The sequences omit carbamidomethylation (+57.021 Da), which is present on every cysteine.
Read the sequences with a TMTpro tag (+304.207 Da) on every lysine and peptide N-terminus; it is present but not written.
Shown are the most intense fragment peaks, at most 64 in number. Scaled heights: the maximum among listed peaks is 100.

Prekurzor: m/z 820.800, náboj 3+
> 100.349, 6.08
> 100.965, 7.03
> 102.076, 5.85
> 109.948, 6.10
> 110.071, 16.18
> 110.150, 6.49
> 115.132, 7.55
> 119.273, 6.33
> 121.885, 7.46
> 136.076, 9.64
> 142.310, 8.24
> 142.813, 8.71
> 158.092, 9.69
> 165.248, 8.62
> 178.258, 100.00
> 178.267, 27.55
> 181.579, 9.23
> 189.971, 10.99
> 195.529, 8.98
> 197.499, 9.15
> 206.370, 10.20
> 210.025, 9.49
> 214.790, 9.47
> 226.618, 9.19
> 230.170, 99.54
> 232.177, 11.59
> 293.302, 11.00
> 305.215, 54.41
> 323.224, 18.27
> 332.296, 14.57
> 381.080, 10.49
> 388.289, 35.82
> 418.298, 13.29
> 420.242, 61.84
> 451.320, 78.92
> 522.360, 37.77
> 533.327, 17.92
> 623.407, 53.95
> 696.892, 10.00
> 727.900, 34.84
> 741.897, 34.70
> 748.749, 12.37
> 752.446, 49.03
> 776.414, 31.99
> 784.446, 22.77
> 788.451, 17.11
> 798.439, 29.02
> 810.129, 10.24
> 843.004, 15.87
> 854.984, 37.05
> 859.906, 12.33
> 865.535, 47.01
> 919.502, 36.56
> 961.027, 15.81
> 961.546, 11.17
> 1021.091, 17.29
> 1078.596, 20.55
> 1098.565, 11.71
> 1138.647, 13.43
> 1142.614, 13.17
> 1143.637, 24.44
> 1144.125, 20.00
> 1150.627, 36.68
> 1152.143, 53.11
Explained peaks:
ion	m/z
y1	451.320
y2	522.360
y3	623.407
y4	752.446
y5	865.535
y7	1138.647
y9++	843.004
y12++	1021.091
b1	420.242
b2	533.327
b4	776.414
b7++	741.897
b8++	798.439
b9++	854.984
b10++	919.502
b11-H2O++	961.027
whole tag	305.215
Ranking:
#1 DLQDKNCLLETAK (confidence 90%)
Formula: C88[13C]21H185N21[15N]6O33S | Theoretical neutral mass: 2459.3875 Da | Intensity explained: 43% | Bonds covered: 10 of 12 | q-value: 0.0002 | Measured neutral mass: 2459.378 Da | Order taken from the database: Q3-D4, K5-N6

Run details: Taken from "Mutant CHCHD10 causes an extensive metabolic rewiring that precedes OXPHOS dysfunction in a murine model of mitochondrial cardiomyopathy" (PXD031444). The sample was taken from Mus musculus. The sample was digested using trypsin. Recorded with HCD fragmentation (instrument: Orbitrap Fusion Lumos).